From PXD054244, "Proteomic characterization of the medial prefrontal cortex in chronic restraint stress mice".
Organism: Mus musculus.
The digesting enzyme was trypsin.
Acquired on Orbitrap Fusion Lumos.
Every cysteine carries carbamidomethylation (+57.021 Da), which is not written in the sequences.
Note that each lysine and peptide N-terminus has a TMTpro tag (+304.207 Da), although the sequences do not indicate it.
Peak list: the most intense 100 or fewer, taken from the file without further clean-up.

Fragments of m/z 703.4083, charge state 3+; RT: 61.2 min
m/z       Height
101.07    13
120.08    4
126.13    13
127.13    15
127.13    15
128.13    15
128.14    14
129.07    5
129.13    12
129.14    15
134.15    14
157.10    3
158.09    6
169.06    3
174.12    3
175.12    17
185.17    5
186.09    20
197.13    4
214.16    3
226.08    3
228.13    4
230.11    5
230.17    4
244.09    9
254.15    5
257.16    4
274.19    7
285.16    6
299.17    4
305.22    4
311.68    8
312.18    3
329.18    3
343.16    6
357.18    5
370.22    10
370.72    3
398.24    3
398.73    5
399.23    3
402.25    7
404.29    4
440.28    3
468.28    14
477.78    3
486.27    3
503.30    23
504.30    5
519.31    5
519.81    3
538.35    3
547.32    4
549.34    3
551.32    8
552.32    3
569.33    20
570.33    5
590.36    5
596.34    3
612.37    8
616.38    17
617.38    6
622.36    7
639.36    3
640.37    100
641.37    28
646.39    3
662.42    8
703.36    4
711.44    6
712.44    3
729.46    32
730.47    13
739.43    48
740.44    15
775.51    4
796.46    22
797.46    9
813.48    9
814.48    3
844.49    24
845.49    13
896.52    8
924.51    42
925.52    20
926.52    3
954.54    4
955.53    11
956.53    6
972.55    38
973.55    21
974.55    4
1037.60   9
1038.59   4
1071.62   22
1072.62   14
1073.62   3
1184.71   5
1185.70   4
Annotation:
m/z 175.12: y1+
m/z 274.19: y2+
m/z 402.25: y3+
m/z 503.30: y4+
m/z 616.38: y5+
m/z 729.46: y6+
m/z 844.49: y7+
m/z 972.55: y8+
m/z 1071.62: y9+
m/z 1184.71: y10+
m/z 468.28: b1+
m/z 569.33: b2+
m/z 640.37: b3+
m/z 739.43: b4+
m/z 796.46: b5+
m/z 924.51: b6+
m/z 1037.60: b7+
m/z 158.09: y1-NH3+
m/z 257.16: y2-NH3+
m/z 486.27: y4-NH3+
m/z 954.54: y8-H2O+
m/z 477.78: y8-H2O++
m/z 551.32: b2-H2O+
m/z 622.36: b3-H2O+
m/z 440.28: a1+
m/z 612.37: a3+
m/z 711.44: a4+
m/z 896.52: a6+
m/z 157.10: VG internal
m/z 186.09: GQ internal
m/z 228.13: VQ internal
m/z 230.11: TQ internal
m/z 244.09: QD internal
m/z 285.16: VGQ internal
m/z 299.17: GQL internal
m/z 329.18: TQV internal
m/z 357.18: QDL internal
m/z 398.24: VGQL internal
m/z 101.07: Imm-Q
m/z 305.22: whole tag
m/z 126.13: reporter ion
m/z 127.13: reporter ion
m/z 127.13: reporter ion
m/z 128.13: reporter ion
m/z 128.14: reporter ion
m/z 129.13: reporter ion
m/z 129.14: reporter ion
m/z 134.15: reporter ion
m/z 504.30: y4+ isotope
m/z 552.32: b2-H2O+ isotope
m/z 570.33: b2+ isotope
m/z 617.38: y5+ isotope
m/z 641.37: b3+ isotope
m/z 712.44: a4+ isotope
m/z 730.47: y6+ isotope
m/z 740.44: b4+ isotope
m/z 797.46: b5+ isotope
m/z 845.49: y7+ isotope
m/z 925.52: b6+ isotope
m/z 926.52: b6+ 2nd isotope
m/z 973.55: y8+ isotope
m/z 974.55: y8+ 2nd isotope
m/z 1072.62: y9+ isotope
m/z 1073.62: y9+ 2nd isotope
Assignment: YTAVGQLVQDLLTQVR
Chance of being right: 99%
Close rivals: none found
PTMs: only the fixed ones; Chemical formula: C88[13C]7H159N23[15N]2O28; Precursor error: +3.3 ppm; Intensity explained: 84%; Protein: Ras and Rab interactor 1 (Rin1, Q921Q7); Location: 365-380; Taxon: Mus musculus; Measured neutral mass: 2107.203 Da